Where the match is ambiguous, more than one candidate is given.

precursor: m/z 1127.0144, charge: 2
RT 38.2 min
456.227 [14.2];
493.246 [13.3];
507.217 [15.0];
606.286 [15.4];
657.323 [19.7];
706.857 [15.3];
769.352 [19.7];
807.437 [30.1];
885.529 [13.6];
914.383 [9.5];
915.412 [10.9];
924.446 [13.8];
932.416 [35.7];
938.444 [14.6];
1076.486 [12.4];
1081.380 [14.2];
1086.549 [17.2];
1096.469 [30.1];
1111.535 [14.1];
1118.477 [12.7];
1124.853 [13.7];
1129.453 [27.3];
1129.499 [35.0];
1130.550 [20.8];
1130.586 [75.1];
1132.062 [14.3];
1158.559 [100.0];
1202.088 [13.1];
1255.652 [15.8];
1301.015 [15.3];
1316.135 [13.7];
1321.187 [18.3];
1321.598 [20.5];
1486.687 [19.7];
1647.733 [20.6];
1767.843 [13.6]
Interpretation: YTGGQVYYYPGFQSSVHGDK
Assignment confidence: 90%
Modified residues: none
Formula: C104H141N25O32
Theoretical neutral mass: 2252.0174 Da
Intensity explained: 31%
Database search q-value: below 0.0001
Stretches of unproven order: Y1-Q5, P10-V16, H17-K20
What each peak is: 456.227 y4; 1158.559 y11; 1321.598 y12; 1647.733 y14; 507.217 b5; 606.286 b6; 769.352 b7; 932.416 b8

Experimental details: Source species: Arabidopsis thaliana. Experimental condition: extract: IgG bead affinity purification, in-gel tryptic digest. The enzyme used for digestion was trypsin. For these measurements the instrument was maXis.